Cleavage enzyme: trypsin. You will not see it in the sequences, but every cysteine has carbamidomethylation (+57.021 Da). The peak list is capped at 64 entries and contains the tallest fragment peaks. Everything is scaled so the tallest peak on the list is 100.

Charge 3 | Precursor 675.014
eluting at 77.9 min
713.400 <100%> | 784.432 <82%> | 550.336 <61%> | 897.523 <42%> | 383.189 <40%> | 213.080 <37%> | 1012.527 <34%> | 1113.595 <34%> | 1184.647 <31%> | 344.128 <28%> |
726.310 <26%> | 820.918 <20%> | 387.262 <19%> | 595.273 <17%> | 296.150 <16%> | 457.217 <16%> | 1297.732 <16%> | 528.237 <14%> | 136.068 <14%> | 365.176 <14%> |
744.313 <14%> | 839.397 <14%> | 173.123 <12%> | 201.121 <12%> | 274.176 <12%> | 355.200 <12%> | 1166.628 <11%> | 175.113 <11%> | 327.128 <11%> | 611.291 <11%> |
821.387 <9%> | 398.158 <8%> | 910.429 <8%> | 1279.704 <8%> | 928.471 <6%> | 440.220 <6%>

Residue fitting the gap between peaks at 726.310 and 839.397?
The residue matching the gap of 113.087 is leucine or isoleucine (L/I), residue mass 113.084.

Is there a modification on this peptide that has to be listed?
Yes - cyclisation to pyroglutamate on the N-terminus.

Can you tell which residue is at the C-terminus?
Arginine, i.e. R.

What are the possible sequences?
(pyro)-QALSPDMLATDLAYYLVR
Conf.: firm
Lower-ranked matches: n/a

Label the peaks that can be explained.
y5 713.400, y6 784.432, y4 550.336, y7 897.523, b4 383.189, y8 1012.527, y9 1113.595, y10 1184.647, int PDM 344.128, b7 726.310, y14^2 820.918, y3 387.262, b6 595.273, b3 296.150, int PDML 457.217, y11 1297.732, b4-H2O 365.176, b8 839.397, int LS 201.121, a4 355.200, y10-H2O 1166.628, y1 175.113, int YY 327.128, b8-H2O 821.387, b9 910.429, y11-H2O 1279.704, int YYL 440.220